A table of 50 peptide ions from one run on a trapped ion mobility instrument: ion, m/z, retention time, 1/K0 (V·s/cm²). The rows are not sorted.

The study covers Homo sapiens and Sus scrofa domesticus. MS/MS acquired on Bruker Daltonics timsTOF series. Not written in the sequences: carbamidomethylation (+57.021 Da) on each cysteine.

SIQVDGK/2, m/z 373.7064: 6.9 min, 1/K0 0.701
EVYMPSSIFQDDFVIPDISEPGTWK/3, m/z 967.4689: 73.1 min, 1/K0 0.967
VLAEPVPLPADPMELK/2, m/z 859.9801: 51.9 min, 1/K0 1.039
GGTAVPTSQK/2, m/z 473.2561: 4.8 min, 1/K0 0.788
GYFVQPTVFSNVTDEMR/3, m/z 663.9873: 53.1 min, 1/K0 0.840
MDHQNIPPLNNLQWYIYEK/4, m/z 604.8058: 55.8 min, 1/K0 0.828
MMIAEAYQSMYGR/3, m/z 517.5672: 40.0 min, 1/K0 0.824
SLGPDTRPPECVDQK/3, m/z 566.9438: 21.0 min, 1/K0 0.752
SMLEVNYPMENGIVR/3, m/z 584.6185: 45.4 min, 1/K0 0.796
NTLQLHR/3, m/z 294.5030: 10.5 min, 1/K0 0.623
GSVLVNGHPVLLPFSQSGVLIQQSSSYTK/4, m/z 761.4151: 59.3 min, 1/K0 1.014
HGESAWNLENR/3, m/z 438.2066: 19.4 min, 1/K0 0.732
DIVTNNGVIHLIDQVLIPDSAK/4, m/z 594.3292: 74.6 min, 1/K0 0.817
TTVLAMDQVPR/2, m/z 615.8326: 30.9 min, 1/K0 0.898
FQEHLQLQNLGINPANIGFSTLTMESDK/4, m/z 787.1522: 66.1 min, 1/K0 0.958
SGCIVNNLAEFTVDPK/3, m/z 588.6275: 47.3 min, 1/K0 0.810
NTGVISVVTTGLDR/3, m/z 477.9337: 40.8 min, 1/K0 0.794
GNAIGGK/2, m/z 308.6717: 1.8 min, 1/K0 0.663
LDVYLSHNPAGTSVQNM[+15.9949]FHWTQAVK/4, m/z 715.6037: 47.2 min, 1/K0 0.886
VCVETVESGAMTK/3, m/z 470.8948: 24.3 min, 1/K0 0.765
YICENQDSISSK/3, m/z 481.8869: 15.3 min, 1/K0 0.743
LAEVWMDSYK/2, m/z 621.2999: 35.4 min, 1/K0 0.885
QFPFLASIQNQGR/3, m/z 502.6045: 48.1 min, 1/K0 0.788
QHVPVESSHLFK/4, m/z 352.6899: 22.6 min, 1/K0 0.683
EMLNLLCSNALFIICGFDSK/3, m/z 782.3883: 78.6 min, 1/K0 0.964
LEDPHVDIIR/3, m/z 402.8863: 28.6 min, 1/K0 0.752
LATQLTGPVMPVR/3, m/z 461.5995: 36.7 min, 1/K0 0.755
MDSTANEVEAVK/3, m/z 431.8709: 17.7 min, 1/K0 0.712
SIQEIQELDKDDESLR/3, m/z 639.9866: 34.5 min, 1/K0 0.820
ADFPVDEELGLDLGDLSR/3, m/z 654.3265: 58.6 min, 1/K0 0.893
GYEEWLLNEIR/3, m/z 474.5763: 53.8 min, 1/K0 0.752
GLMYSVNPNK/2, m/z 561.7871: 23.0 min, 1/K0 0.837
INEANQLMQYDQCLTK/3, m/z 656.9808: 40.1 min, 1/K0 0.818
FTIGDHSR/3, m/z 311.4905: 12.5 min, 1/K0 0.652
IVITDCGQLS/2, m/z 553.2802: 28.0 min, 1/K0 0.835
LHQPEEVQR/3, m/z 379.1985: 10.0 min, 1/K0 0.676
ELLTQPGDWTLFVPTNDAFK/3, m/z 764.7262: 67.0 min, 1/K0 0.964
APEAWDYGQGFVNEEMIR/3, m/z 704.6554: 50.2 min, 1/K0 0.896
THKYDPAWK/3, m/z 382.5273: 11.9 min, 1/K0 0.713
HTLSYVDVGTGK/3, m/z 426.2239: 21.3 min, 1/K0 0.719
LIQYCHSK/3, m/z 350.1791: 9.3 min, 1/K0 0.661
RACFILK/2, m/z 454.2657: 19.7 min, 1/K0 0.798
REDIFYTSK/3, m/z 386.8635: 18.0 min, 1/K0 0.722
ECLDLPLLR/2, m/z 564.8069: 46.7 min, 1/K0 0.869
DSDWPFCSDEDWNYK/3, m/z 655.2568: 47.6 min, 1/K0 0.807
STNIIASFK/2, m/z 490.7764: 30.0 min, 1/K0 0.776
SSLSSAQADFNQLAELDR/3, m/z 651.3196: 48.4 min, 1/K0 0.817
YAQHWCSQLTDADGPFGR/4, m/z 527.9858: 38.7 min, 1/K0 0.799
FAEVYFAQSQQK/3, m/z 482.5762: 29.5 min, 1/K0 0.763
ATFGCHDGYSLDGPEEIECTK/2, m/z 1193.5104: 35.0 min, 1/K0 1.203